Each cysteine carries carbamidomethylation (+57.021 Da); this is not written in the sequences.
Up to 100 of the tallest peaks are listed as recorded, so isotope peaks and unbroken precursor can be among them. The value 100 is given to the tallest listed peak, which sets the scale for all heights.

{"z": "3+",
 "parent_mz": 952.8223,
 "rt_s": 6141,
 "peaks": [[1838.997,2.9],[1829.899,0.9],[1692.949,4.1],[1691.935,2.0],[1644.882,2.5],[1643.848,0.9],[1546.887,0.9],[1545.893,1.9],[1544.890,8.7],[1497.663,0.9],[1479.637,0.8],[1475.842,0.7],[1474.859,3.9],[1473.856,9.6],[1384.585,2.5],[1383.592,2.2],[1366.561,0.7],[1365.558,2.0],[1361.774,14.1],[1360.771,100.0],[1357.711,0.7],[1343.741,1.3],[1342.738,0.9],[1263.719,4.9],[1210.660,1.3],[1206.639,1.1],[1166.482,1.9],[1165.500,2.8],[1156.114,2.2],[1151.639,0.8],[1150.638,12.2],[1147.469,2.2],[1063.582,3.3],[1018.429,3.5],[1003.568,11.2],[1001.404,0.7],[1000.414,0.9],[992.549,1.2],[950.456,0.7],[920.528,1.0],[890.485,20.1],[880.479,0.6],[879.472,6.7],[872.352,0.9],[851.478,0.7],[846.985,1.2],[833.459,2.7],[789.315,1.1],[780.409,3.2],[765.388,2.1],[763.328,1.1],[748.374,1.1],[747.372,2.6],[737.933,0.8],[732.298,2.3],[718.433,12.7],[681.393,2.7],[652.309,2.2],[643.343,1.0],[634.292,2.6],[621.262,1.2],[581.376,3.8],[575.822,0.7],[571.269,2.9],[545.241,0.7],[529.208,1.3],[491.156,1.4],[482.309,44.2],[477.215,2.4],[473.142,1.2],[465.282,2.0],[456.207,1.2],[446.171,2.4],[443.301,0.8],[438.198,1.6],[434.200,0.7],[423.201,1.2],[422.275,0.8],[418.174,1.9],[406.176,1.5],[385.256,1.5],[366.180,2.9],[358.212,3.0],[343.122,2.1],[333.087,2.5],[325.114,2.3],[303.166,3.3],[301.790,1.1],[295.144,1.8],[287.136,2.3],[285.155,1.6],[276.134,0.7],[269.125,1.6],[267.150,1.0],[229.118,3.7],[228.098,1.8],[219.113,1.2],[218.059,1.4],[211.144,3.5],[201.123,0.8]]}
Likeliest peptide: IDGCTGQGTQFFALPLFLGDHVPPLR
Certainty: very strong
Other possibilities: none close
Elemental formula: C131H198N34O36S
Error: +0.8 ppm
Share of listed intensity explained: 78%
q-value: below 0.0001
Precursor neutral mass: 2855.445 Da
Explained peaks:
y3	385.256
y4	482.309
y5	581.376
y6	718.433
y7	833.459
y8	890.485
y9	1003.568
y10	1150.638
y10^2+	575.822
y11	1263.719
y12	1360.771
y13	1473.856
y14	1544.890
b2	229.118
b4	446.171
b7	732.298
b8	789.315
b10	1018.429
b11	1165.500
b13	1383.592
y4-17	465.282
y12-17	1343.741
b5-18	529.208
b9-18	872.352
b10-18	1000.414
b10-17	1001.404
b11-18	1147.469
a2	201.123
a4	418.174
int(LP)	211.144
int(GC)	218.059
int(FA)	219.113
int(FF-28)	267.150
int(TGQ-18)	269.125
int(QF)	276.134
int(TGQ)	287.136
int(FF)	295.144
int(DGC)	333.087
int(PLF)	358.212
int(FFA)	366.180
int(QFF)	423.201
int(GTQF)	434.200
int(PLFLGD)	643.343
y10 isotope	1151.639
y12 isotope	1361.774
b13 isotope	1384.585
y13 isotope	1474.859
y14 isotope	1545.893
y14 2nd isotope	1546.887

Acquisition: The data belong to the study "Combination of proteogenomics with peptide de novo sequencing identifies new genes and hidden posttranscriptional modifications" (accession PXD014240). organism=Sordaria macrospora. The sample: strain: R19027 (wild type); genotype: wild type; genome: PRJNA391581; material: mycelium; time: 7 days; medium: BMM liquid medium; method: trypsin digestion, pH 8. Proteins were proteolysed with trypsin.